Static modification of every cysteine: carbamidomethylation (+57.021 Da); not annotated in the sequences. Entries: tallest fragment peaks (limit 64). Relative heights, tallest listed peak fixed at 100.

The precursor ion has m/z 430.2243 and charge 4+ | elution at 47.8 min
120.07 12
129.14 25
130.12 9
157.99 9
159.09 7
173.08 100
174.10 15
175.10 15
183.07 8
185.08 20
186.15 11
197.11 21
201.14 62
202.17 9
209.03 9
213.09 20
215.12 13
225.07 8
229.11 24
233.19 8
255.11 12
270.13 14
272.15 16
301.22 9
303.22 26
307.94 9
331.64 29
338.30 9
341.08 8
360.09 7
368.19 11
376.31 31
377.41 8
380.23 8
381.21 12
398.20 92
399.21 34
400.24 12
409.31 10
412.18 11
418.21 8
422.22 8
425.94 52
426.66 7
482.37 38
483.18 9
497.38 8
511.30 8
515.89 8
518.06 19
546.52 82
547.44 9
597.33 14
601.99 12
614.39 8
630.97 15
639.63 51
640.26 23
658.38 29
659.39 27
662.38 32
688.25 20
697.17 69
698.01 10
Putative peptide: VEPDGEGAIVHWRPR
How sure: high
Runners-up: none close
Mods: none | Molecular formula: C76H116N24O22 | Precursor error: -0.9 ppm | Explained intensity: 33% | Cleavages seen: 10 of 14 | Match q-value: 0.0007 | Measured neutral mass: 1716.868 Da
Labelled peaks:
ion	m/z
y9++	546.52
y12++	697.17
a2	201.14
y11++	639.63
y7++	482.37
y5++	376.31
b2	229.11
y8++	518.06
y2	272.15
y1	175.10
y4-NH3	597.33
y4	614.39
y11+++	426.66

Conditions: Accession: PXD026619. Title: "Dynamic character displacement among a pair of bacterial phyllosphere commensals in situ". The study covers Rhizobium sp. Leaf68 and Sphingomonas sp. Leaf257. Digestion of the proteins employed trypsin. The instrument was Orbitrap Fusion, and the fragmentation method was HCD. The fragment scans are low resolution (about ±0.5 m/z).